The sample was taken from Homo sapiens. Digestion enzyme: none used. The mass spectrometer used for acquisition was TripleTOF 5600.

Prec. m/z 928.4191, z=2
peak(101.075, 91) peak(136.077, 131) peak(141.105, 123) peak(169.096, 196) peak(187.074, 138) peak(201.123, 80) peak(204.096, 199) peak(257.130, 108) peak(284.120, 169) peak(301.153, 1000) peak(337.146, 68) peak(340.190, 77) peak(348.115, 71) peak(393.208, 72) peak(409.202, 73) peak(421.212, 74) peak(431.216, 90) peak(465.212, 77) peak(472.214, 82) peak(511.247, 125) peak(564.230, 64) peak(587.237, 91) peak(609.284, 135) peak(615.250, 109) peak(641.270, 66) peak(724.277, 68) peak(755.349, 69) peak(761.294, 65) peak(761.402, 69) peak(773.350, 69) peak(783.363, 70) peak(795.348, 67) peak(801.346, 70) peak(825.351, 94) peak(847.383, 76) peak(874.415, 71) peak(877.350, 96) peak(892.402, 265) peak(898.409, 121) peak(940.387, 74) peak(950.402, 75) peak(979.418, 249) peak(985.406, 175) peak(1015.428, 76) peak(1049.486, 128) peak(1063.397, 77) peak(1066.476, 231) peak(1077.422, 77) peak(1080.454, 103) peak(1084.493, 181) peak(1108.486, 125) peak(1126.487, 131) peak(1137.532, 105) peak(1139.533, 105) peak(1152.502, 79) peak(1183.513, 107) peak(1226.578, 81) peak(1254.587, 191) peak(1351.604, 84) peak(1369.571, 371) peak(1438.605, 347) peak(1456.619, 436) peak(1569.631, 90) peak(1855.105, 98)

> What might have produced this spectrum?
#1 DDLQPWHSFGADSVPAN [very strong]

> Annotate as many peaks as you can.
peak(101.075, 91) [n/a] peak(136.077, 131) [n/a] peak(141.105, 123) [n/a] peak(169.096, 196) [int(PA)] peak(187.074, 138) [y2-NH3] peak(201.123, 80) [n/a] peak(204.096, 199) [y2] peak(257.130, 108) [n/a] peak(284.120, 169) [y3-NH3] peak(301.153, 1000) [y3] peak(337.146, 68) [n/a] peak(340.190, 77) [n/a] peak(348.115, 71) [n/a] peak(393.208, 72) [n/a] peak(409.202, 73) [n/a] peak(421.212, 74) [n/a] peak(431.216, 90) [n/a] peak(465.212, 77) [n/a] peak(472.214, 82) [n/a] peak(511.247, 125) [n/a] peak(564.230, 64) [n/a] peak(587.237, 91) [n/a] peak(609.284, 135) [n/a] peak(615.250, 109) [n/a] peak(641.270, 66) [n/a] peak(724.277, 68) [n/a] peak(755.349, 69) [b6] peak(761.294, 65) [n/a] peak(761.402, 69) [n/a] peak(773.350, 69) [n/a] peak(783.363, 70) [n/a] peak(795.348, 67) [n/a] peak(801.346, 70) [n/a] peak(825.351, 94) [n/a] peak(847.383, 76) [n/a] peak(874.415, 71) [n/a] peak(877.350, 96) [n/a] peak(892.402, 265) [b7] peak(898.409, 121) [n/a] peak(940.387, 74) [n/a] peak(950.402, 75) [n/a] peak(979.418, 249) [b8] peak(985.406, 175) [n/a] peak(1015.428, 76) [n/a] peak(1049.486, 128) [n/a] peak(1063.397, 77) [n/a] peak(1066.476, 231) [n/a] peak(1077.422, 77) [n/a] peak(1080.454, 103) [n/a] peak(1084.493, 181) [n/a] peak(1108.486, 125) [b9-H2O] peak(1126.487, 131) [b9] peak(1137.532, 105) [n/a] peak(1139.533, 105) [n/a] peak(1152.502, 79) [n/a] peak(1183.513, 107) [b10] peak(1226.578, 81) [n/a] peak(1254.587, 191) [n/a] peak(1351.604, 84) [n/a] peak(1369.571, 371) [b12] peak(1438.605, 347) [b13-H2O] peak(1456.619, 436) [b13] peak(1569.631, 90) [n/a] peak(1855.105, 98) [n/a]

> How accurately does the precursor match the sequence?
The theoretical m/z is 928.4159, which gives an error of +3.4 ppm.

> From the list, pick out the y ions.
y2 and y3.

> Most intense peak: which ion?
The ion y3 gives the peak at m/z 301.153; it corresponds to the last 3 residues (PAN), charge 1+.